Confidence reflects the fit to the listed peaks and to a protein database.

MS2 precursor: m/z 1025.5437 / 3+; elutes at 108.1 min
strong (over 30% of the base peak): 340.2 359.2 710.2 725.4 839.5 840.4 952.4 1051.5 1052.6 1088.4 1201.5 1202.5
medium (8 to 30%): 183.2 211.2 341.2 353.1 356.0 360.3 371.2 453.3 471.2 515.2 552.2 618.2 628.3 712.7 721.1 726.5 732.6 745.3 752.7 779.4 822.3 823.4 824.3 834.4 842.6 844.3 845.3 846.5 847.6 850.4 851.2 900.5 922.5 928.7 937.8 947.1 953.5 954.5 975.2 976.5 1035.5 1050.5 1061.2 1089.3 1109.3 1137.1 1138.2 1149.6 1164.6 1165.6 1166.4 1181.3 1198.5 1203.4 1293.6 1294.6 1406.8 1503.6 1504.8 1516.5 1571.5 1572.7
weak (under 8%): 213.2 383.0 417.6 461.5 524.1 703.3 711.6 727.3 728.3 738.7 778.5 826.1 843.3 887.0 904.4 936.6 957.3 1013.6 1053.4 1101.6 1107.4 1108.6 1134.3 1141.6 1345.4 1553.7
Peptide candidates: {"ILPEEDM[+15.9949]PFLPDGTPLEIVLNPLGVPSR": 0.99}
Modifications: oxidation on M7; Monoisotopic mass: 3073.6046 Da; Matched intensity: 54%; Bond coverage: 15 of 27; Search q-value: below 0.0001; From protein: DNA-directed RNA polymerase subunit beta (rpoB, E8RK56); Protein's organism: Filifactor alocis; Measured neutral mass: 3073.609 Da
Ions assigned: 359.2 is y(3), 360.3 is y(3) 13C, 453.3 is b(4), 515.2 is y(5), 628.3 is y(6), 725.4 is y(7), 726.5 is y(7) 13C, 752.7 is y(14)^2, 822.3 is y(8)-NH3 or y(16)-H2O^2, 839.5 is y(8), 840.4 is y(8) 13C, 844.3 is b(7), 845.3 is b(7) 13C, 937.8 is y(18)^2, 947.1 is b(17)-H2O^2, 952.4 is y(9), 953.5 is y(9) 13C, 1051.5 is y(10), 1088.4 is b(9), 1089.3 is b(9) 13C, 1164.6 is y(11), 1165.6 is y(11) 13C, 1201.5 is b(10), 1202.5 is b(10) 13C, 1293.6 is y(12), 1294.6 is y(12) 13C, 1406.8 is y(13), 1503.6 is y(14), 1504.8 is y(14) 13C, 1553.7 is b(14)-H2O, 1571.5 is b(14), 1572.7 is b(14) 13C

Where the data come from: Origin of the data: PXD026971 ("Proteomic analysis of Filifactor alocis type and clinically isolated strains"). organism=Filifactor alocis. The sample: material: cells; medium: fastidious anaerobe agar; time: 3 days; extract: tryptic digest (PreOmics iST). Proteolytic enzyme: trypsin. Instrument: Orbitrap Fusion; fragmentation: HCD. Low-resolution MS/MS; allow 0.5 m/z on fragment masses.